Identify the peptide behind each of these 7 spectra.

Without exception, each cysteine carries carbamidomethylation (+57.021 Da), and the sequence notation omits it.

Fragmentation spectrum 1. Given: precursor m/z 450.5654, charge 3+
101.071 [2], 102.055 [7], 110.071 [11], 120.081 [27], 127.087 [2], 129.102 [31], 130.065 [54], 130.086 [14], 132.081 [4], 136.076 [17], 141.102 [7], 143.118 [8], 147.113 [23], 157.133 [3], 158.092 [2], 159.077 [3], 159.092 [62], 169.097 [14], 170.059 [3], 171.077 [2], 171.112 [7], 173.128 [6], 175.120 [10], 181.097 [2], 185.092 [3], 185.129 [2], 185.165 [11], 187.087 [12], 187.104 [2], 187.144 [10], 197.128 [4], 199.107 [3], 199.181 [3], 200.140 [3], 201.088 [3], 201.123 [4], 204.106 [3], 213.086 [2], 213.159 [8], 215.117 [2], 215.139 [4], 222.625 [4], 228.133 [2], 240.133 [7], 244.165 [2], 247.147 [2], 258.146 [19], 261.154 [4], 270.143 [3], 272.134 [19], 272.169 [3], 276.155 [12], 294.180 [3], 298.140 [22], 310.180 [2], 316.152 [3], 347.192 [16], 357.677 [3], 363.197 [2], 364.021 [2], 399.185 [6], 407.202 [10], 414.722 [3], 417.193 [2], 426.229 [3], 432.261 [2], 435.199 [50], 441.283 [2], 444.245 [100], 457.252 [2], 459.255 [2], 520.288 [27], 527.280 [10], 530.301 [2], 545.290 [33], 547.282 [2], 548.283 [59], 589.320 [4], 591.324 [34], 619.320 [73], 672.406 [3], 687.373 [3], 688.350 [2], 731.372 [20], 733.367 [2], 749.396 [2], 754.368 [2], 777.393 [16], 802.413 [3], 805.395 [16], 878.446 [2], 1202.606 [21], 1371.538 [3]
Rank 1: RDYLAWTPAEK (99%)
Ion assignments: y1 at 147.113, y2 at 276.155, y3 at 347.192, y4 at 444.245, y4^2 at 222.625, y5 at 545.290, y6 at 731.372, y7 at 802.413, b2 at 272.134, b3 at 435.199, b4 at 548.283, b5 at 619.320, b6 at 805.395, y1-H2O at 129.102, y1-NH3 at 130.086, y2-H2O at 258.146, y5-H2O at 527.280, y6-NH3^2 at 357.677, b3-H2O at 417.193, a3 at 407.202, a4 at 520.288, a5 at 591.324, internal-PA-CO at 141.102, internal-LA-CO at 157.133, internal-PA at 169.097, internal-TP-CO at 171.112, internal-TP-H2O at 181.097, internal-LA at 185.129, internal-TP at 199.107, internal-AE at 201.088, internal-TPA at 270.143, internal-PAE at 298.140, internal-TPAE at 399.185, imm E at 102.055, imm Y at 136.076, imm W at 159.092

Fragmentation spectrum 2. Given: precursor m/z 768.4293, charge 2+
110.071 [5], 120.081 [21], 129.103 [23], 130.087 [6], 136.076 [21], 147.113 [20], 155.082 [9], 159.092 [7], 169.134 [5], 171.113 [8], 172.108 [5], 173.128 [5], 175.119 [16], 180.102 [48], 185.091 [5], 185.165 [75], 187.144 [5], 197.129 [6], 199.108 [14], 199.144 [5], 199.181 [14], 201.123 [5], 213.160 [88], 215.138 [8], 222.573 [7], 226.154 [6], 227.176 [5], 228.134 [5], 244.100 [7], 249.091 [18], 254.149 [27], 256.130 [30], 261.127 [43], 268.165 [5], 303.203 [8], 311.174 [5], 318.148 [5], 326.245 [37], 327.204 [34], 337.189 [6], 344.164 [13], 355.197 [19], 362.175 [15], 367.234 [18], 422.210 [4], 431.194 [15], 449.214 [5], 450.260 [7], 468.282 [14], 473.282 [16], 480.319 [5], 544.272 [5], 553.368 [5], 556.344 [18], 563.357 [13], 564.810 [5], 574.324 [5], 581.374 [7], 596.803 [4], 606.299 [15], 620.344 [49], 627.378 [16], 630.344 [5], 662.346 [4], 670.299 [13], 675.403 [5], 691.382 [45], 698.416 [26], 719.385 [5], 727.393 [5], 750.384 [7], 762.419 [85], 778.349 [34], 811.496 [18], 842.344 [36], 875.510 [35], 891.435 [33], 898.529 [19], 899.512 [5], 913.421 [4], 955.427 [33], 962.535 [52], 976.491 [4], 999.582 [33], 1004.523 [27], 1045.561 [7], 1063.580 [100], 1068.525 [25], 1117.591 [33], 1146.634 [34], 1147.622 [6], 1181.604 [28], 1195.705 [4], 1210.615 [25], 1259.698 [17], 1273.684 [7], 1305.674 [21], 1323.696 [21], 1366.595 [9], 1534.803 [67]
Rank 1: VILM(+15.99)TSIAAGLM(+15.99)GVK (99%)
Ion assignments: y1 at 147.113, y3 at 303.203, y6 at 620.344, y7 at 691.382, y8 at 762.419, y9 at 875.510, y10 at 962.535, y11 at 1063.580, y12 at 1210.615, y13 at 1323.696, y13^2 at 662.346, b2 at 213.160, b3 at 326.245, b4 at 473.282, b5 at 574.324, y1-H2O at 129.103, y1-NH3 at 130.087, y6-CH4SO at 556.344, y7-CH4SO at 627.378, y8-CH4SO at 698.416, y11-CH4SO at 999.582, y11-H2O at 1045.561, y12-H2O^2 at 596.803, y13-CH4SO at 1259.698, y13-H2O at 1305.674, a2 at 185.165, internal-GLM(+15.99) at 318.148, internal-LM(+15.99)T-H2O at 344.164, internal-LM(+15.99)T at 362.175

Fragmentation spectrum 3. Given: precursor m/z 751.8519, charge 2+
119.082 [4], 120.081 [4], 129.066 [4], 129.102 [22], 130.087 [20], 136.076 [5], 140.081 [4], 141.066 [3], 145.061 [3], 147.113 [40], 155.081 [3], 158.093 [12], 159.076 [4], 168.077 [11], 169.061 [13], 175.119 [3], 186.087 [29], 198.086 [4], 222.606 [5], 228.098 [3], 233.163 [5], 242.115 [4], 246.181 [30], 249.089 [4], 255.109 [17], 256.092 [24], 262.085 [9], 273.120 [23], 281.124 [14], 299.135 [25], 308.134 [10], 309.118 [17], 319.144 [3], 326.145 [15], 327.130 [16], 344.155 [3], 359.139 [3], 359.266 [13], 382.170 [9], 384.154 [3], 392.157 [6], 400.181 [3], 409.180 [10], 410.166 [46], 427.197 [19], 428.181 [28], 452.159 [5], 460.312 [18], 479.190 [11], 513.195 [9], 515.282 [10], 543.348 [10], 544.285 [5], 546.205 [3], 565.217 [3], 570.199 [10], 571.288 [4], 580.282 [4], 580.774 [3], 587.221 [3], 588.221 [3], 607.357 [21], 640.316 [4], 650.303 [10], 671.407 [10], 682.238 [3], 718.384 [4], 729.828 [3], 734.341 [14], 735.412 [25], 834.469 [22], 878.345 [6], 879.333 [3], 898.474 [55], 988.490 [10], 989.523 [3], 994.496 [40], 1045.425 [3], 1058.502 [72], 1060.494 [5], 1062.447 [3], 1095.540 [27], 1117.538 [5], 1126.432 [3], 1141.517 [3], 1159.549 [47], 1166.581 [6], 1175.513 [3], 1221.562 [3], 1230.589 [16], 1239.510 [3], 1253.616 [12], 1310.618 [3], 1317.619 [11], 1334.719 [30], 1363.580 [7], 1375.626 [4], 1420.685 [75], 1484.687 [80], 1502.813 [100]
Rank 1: QGSATCYQM(+15.99)TLVK (99%)
Ion assignments: y1 at 147.113, y2 at 246.181, y3 at 359.266, y4 at 460.312, y5 at 607.357, y6 at 735.412, y7 at 898.474, y8 at 1058.502, y9 at 1159.549, y9^2 at 580.282, y10 at 1230.589, y11 at 1317.619, b2 at 186.087, b3 at 273.120, b4 at 344.155, y1-H2O at 129.102, y1-NH3 at 130.087, y5-CH4SO at 543.348, y6-CH4SO at 671.407, y6-NH3 at 718.384, y7-CH4SO at 834.469, y10-CH4SO at 1166.581, y11-CH4SO at 1253.616, y11-H2O^2 at 650.303, b2-H2O at 168.077, b2-NH3 at 169.061, b3-H2O at 255.109, b3-NH3 at 256.092, b4-H2O at 326.145, b4-NH3 at 327.130, b5-H2O at 427.197, b5-NH3 at 428.181, b6-H2O at 587.221, b8-H2O at 878.345, b8-NH3 at 879.333, b10-H2O at 1126.432, b11-H2O at 1239.510, a2 at 158.093, internal-SA-H2O at 141.066, internal-GS at 145.061, internal-SA at 159.076, internal-M(+15.99)T at 249.089, internal-TC at 262.085, internal-CYQ at 452.159, imm Y at 136.076

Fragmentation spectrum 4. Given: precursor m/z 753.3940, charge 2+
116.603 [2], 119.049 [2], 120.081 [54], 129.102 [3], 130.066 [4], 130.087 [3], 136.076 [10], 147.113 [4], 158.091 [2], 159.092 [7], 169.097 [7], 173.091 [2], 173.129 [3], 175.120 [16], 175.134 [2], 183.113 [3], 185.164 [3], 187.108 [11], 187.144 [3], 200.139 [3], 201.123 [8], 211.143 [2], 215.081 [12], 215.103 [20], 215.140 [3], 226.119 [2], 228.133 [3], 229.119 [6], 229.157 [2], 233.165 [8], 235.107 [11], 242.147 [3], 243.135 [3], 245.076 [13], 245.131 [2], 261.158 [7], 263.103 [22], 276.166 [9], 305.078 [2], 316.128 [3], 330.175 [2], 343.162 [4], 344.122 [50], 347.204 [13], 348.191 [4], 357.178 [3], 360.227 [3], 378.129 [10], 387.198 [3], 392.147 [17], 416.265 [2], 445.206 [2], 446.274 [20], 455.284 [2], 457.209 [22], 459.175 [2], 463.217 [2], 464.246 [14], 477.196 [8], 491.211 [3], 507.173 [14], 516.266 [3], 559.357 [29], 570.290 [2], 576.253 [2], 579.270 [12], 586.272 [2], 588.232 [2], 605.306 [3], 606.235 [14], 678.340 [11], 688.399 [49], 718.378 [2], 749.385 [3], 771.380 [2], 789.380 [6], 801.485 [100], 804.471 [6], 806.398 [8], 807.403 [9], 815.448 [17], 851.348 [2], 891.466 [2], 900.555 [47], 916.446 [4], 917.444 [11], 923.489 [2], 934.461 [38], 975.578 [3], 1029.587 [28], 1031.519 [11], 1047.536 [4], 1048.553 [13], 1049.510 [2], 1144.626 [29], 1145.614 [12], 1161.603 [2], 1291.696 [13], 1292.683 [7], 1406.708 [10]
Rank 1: VDFDEVLEIVATR (99%)
Ion assignments: y1 at 175.120, y2 at 276.166, y3 at 347.204, y4 at 446.274, y5 at 559.357, y6 at 688.399, y7 at 801.485, y8 at 900.555, y9 at 1029.587, y10 at 1144.626, y11 at 1291.696, y12 at 1406.708, b2 at 215.103, b4 at 477.196, b5 at 606.235, y1-NH3 at 158.091, y3-NH3 at 330.175, b5-H2O at 588.232, a2 at 187.108, internal-AT at 173.091, internal-EV-CO at 201.123, internal-LE-CO at 215.140, internal-EV at 229.119, internal-DF-CO at 235.107, internal-LE at 243.135, internal-DE at 245.076, internal-DF at 263.103, internal-DFD at 378.129, internal-FDE at 392.147, internal-VLEI at 455.284, internal-FDEV at 491.211, internal-DFDE at 507.173, imm F at 120.081

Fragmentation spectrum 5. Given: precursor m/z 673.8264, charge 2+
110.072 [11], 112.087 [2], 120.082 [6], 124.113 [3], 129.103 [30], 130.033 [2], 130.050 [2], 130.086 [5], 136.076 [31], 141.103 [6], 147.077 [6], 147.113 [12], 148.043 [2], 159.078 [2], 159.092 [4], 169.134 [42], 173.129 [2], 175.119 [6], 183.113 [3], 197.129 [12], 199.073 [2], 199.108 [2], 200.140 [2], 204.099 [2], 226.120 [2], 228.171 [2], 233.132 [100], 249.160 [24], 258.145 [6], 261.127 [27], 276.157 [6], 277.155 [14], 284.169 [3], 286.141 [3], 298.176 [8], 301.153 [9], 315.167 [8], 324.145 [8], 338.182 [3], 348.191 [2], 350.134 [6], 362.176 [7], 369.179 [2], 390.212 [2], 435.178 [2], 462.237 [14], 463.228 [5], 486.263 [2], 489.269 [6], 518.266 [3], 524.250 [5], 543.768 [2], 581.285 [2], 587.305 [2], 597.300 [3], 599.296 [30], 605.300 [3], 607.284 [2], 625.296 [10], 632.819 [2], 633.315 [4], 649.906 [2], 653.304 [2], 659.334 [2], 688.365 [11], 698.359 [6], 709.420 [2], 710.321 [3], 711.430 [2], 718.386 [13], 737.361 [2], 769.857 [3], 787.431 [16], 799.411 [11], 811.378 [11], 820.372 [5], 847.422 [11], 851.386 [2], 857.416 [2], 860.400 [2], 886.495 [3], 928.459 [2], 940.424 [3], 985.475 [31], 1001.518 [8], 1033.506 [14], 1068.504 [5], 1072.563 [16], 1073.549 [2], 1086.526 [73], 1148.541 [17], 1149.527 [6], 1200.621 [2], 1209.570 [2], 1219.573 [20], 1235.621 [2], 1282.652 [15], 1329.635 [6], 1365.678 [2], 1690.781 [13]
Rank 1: M(+15.99)ITGETVHWEK (99%)
Ion assignments: y1 at 147.113, y2 at 276.157, y3 at 462.237, y4 at 599.296, y5 at 698.359, y6 at 799.411, y7 at 928.459, y8 at 985.475, y9 at 1086.526, y9^2 at 543.768, b2 at 261.127, b3 at 362.176, y1-H2O at 129.103, y1-NH3 at 130.086, y2-H2O at 258.145, y4-H2O at 581.285, b2-CH4SO at 197.129, b3-CH4SO at 298.176, a2 at 233.132, internal-TVH at 338.182, imm H at 110.072, imm W at 159.092

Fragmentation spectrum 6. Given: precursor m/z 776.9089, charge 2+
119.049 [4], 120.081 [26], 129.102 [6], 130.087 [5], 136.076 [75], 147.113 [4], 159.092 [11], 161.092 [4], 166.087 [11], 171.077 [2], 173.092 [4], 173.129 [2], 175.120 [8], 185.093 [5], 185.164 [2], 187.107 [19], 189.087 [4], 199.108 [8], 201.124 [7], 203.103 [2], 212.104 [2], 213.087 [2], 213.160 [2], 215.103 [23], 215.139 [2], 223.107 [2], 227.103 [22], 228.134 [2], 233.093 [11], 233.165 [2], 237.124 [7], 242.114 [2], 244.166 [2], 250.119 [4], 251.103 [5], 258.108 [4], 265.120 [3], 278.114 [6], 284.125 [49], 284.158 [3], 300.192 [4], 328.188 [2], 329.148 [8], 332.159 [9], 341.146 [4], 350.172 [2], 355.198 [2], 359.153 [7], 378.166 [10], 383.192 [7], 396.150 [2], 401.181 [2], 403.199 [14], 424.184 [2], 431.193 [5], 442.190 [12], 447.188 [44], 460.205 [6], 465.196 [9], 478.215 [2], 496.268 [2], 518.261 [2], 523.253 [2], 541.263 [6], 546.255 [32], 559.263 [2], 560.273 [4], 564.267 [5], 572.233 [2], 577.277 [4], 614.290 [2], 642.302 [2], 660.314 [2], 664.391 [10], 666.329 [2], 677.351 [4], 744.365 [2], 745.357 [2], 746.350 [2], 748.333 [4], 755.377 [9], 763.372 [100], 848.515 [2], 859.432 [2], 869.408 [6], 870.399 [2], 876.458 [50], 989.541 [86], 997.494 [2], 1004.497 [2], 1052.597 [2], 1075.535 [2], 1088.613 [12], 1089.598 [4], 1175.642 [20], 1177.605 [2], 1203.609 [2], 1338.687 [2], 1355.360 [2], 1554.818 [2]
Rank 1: DVYSVILPTFNER (90%)
Ion assignments: y1 at 175.120, y6 at 763.372, y7 at 876.458, y8 at 989.541, y9 at 1088.613, y10 at 1175.642, b2 at 215.103, b3 at 378.166, b4 at 465.196, b5 at 564.267, b6 at 677.351, y3-NH3 at 401.181, y6-H2O at 745.357, y6-NH3 at 746.350, y7-NH3 at 859.432, b4-H2O at 447.188, b5-H2O at 546.255, a2 at 187.107, a3 at 350.172, internal-VI-CO at 185.164, internal-PT at 199.108, internal-VI at 213.160, internal-YS-CO at 223.107, internal-YS-H2O at 233.093, internal-YS at 251.103, internal-SVI at 300.192, imm F at 120.081, imm Y at 136.076

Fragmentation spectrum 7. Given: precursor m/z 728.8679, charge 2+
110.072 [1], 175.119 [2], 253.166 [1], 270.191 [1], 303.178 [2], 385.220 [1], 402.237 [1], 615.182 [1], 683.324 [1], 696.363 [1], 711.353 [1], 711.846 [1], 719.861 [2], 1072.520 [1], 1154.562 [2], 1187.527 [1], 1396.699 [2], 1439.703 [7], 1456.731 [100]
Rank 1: LRDFLENHEGAR (90%)
Ion assignments: y1 at 175.119, y3 at 303.178, y6 at 683.324, y9 at 1072.520, b2 at 270.191, b3 at 385.220, b9 at 1154.562, b2-NH3 at 253.166, parent-H2O^2 at 719.861, parent at 1456.731, imm H at 110.072

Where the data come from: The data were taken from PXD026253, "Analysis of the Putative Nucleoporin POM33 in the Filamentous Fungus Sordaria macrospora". The sample is from Sordaria macrospora. The study asks which proteins interact with the putative nucleoporin POM33 in Sordaria macrospora, and whether it anchors the STRIPAK complex. TagRFP-T pulldowns from a POM33-TagRFP-T complemented deletion strain were compared with a free TagRFP-T control strain, with three biological replicates in two independent experiments, followed by label-free quantification. Mycelium grown 3 d in liquid BMM; anti-TagRFP-T immunoprecipitation on Protein G Dynabeads; SDS-PAGE, lanes cut into 4 pieces, tryptic in-gel digestion, C18 StageTips; nanoLC C18 94 min gradient, Q Exactive HF, top10 HCD DDA; MaxQuant LFQ. The digesting enzyme was trypsin. Instrument used: Q Exactive HF. Processing: isotope clusters collapsed and converted to charge 1; other peaks left as measured.